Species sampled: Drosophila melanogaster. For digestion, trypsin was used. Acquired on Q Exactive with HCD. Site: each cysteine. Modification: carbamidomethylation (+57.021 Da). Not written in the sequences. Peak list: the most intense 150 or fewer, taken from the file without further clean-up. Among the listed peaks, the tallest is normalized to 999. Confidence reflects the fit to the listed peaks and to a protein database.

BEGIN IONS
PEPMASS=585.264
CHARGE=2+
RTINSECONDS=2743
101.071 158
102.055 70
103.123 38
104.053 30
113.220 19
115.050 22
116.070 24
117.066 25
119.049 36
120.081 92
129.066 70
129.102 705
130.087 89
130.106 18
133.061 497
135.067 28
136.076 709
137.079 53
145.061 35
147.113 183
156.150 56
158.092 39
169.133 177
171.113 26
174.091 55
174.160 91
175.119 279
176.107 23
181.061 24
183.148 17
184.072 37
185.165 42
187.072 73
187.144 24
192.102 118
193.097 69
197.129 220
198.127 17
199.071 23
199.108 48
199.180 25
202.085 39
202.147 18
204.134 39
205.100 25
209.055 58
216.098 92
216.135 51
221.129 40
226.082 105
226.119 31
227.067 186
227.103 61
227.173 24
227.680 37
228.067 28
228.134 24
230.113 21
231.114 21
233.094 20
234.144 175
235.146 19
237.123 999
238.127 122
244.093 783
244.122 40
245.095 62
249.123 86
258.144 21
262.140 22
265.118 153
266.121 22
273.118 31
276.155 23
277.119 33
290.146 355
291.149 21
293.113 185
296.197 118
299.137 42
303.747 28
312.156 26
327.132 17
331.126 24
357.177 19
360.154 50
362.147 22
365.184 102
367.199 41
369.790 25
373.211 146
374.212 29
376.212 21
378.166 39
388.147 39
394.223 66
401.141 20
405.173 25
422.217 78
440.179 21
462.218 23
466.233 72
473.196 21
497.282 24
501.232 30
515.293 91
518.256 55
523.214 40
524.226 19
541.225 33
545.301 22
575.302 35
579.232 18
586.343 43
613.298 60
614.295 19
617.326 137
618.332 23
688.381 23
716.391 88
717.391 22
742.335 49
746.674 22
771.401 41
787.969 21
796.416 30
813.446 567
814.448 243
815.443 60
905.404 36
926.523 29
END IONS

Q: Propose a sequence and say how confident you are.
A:
* TYYEFTMSK (99%)

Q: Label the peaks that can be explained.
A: 102.055 (immonium E), 104.053 (immonium M), 120.081 (immonium F), 129.102 (y1-H2O), 130.087 (y1-NH3), 130.106 (y1-H2O+i), 136.076 (immonium Y), 137.079 (immonium Y+i), 147.113 (y1), 216.135 (y2-H2O), 234.144 (y2), 235.146 (y2+i), 237.123 (a2), 238.127 (a2+i), 265.118 (b2), 266.121 (b2+i), 360.154 (int(EFT-H2O)), 365.184 (y3), 378.166 (int(EFT)), 440.179 (int(YEF)), 466.233 (y4), 541.225 (int(YEFT)), 613.298 (y5), 742.335 (y6), 905.404 (y7)
Probable second peptide in the scan: DQIPVVLDDR, 2+, precursor 585.31. Ions: 175.119 (y1), 244.093 (b2), 290.146 (y2), 357.177 (b3), 405.173 (y3), 518.256 (y4), 617.326 (y5), 716.391 (y6), 813.446 (y7), 926.523 (y8)